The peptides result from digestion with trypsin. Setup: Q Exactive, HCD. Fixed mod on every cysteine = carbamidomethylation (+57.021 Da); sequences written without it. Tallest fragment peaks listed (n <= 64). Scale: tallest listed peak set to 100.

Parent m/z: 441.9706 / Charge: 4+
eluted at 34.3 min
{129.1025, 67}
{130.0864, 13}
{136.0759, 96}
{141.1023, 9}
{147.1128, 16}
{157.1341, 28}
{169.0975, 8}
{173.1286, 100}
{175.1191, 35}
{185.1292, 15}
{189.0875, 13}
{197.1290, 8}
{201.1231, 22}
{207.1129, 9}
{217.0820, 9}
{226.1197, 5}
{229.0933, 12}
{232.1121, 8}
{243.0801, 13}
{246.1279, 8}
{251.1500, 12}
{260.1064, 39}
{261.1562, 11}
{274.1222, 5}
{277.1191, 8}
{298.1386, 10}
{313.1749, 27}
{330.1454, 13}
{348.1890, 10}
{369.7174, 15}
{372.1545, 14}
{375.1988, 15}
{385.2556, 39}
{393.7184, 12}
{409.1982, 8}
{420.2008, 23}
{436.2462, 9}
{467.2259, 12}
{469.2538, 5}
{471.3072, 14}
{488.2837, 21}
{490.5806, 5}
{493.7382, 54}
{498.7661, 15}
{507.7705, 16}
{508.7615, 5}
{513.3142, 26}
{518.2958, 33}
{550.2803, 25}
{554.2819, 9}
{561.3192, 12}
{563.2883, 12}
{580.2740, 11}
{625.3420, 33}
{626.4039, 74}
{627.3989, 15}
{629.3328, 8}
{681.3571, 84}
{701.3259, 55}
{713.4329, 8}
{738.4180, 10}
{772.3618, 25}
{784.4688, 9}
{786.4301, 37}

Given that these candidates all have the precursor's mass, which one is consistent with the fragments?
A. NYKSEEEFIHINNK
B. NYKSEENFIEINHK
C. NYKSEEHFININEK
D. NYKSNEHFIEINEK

Candidate A, NYKSEEEFIHINNK. Matches (b and y ions) = 8 for A, 2 for B, 2 for C and 1 for D.

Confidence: 0.99
Peaks accounted for:
- y1-H2O, 129.1025
- y1-NH3, 130.0864
- Y immonium, 136.0759
- y1, 147.1128
- b2-H2O, 260.1064
- y2, 261.1562
- y5^2+, 313.1749
- y6^2+, 369.7174
- y3, 375.1988
- y4, 488.2837
- y8-H2O^2+, 498.7661
- y8^2+, 507.7705
- y9-H2O^2+, 563.2883
- y5, 625.3420